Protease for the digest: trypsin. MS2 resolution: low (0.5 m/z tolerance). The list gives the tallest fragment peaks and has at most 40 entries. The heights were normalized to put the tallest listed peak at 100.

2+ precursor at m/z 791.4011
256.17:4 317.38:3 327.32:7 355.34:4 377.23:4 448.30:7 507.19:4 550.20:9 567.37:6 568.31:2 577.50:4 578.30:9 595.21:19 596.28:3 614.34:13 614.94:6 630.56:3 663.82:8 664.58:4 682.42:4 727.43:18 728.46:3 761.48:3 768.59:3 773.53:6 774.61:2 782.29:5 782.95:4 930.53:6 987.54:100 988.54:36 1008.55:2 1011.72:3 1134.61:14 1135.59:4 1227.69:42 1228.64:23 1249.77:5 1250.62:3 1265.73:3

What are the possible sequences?
  FANDFPEMTIVGLK (confidence 0.99)

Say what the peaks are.
y3 (317.38), b4 (448.30), a5 (567.37), b5-NH3 (578.30), b5 (595.21), b5 isotope (596.28), y6 (630.56), y12++ (682.42), y7 (761.48), precursor-H2O++ (782.29), y9 (987.54), y9 isotope (988.54), y10 (1134.61), y10 isotope (1135.59), y11 (1249.77), y11 isotope (1250.62)